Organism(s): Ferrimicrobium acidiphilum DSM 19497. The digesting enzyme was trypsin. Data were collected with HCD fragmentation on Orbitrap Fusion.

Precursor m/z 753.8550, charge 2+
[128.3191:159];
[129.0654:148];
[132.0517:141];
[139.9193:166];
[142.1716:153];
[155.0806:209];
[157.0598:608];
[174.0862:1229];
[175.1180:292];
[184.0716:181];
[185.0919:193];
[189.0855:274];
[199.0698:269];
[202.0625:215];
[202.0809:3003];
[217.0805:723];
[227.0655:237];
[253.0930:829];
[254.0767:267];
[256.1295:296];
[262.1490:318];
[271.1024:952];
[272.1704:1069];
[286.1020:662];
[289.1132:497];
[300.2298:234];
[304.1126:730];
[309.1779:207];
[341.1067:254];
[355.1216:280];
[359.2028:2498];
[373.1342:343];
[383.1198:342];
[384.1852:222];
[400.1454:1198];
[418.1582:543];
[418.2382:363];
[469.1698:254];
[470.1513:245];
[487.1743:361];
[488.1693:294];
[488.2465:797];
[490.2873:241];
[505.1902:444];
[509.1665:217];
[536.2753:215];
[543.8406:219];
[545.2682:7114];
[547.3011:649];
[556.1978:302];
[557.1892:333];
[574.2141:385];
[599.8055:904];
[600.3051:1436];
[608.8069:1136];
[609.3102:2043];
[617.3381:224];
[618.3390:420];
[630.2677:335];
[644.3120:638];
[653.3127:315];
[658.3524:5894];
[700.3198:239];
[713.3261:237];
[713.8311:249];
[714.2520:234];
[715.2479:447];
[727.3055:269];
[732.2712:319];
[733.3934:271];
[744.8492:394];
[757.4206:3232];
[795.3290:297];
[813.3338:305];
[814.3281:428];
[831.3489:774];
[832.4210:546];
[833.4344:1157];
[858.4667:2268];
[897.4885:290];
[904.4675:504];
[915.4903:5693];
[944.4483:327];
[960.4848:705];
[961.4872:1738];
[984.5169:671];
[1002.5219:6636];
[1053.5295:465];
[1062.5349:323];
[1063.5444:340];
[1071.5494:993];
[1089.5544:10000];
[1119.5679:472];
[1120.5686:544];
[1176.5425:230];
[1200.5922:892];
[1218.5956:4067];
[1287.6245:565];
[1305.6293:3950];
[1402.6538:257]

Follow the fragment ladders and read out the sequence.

Charge 2+ and m/z 753.8550 put the neutral mass of the precursor at 1505.695 Da.

y series, reading in from the C-terminus, initial value water plus a proton (19.018):
y1 175.1180: +156.1002 = R
y2 272.1704: +97.0524 = P
y3 359.2028: +87.0324 = S
y4 488.2465: +129.0437 = E
y5 545.2682: +57.0217 = G
y6 658.3524: +113.0842 = L/I
y7 757.4206: +99.0682 = V
y8 858.4667: +101.0461 = T
y9 915.4903: +57.0236 = G
y10 1002.5219: +87.0316 = S
y11 1089.5544: +87.0325 = S
y12 1218.5956: +129.0412 = a gap consistent with E
y13 1305.6293: +87.0337 = S
Step from the final y ion to the whole peptide (MH+): 201.07 = tentatively N + S, order unknown

The b series is read from the N-terminus and starts from a proton (1.007):
b2 202.0809: +201.0736 = tentatively N + S, order unknown
b3 289.1132: +87.0323 = S
b4 418.1582: +129.0450 = a gap consistent with E
b5 505.1902: +87.0320 = S

Sequence with mass gaps: [201.0736 Da]S[129.0450 Da]SSGTVLGESPR. L = Leu or Ile.

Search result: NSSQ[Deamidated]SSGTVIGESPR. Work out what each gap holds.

The gap of 201.0736 is NS, calculated 201.075.
The gap of 129.0450 is Q[Deamidated], calculated 129.043.
Its calculated mass is 1505.696 Da, and the precursor gives 1505.695.

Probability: 99%
Annotation: 175.1180 y1, 272.1704 y2, 359.2028 y3, 488.2465 y4, 545.2682 y5, 658.3524 y6, 757.4206 y7, 858.4667 y8, 915.4903 y9, 1002.5219 y10, 1089.5544 y11, 1218.5956 y12, 1305.6293 y13, 653.3127 y13(2+), 202.0809 b2, 289.1132 b3, 418.1582 b4, 505.1902 b5, 984.5169 y10-18, 1071.5494 y11-18, 536.2753 y11-18(2+), 1200.5922 y12-18, 1287.6245 y13-18, 644.3120 y13-18(2+), 184.0716 b2-18, 271.1024 b3-18, 400.1454 b4-18, 487.1743 b5-18, 574.2141 b6-18, 831.3489 b9-18, 174.0862 a2, 744.8492 precursor-18(2+), 185.0919 internal SP, 189.0855 internal SQ[Deamidated]-28, 199.0698 internal SQ[Deamidated]-18, 217.0805 internal SQ[Deamidated], 286.1020 internal SSQ[Deamidated]-18, 304.1126 internal SSQ[Deamidated]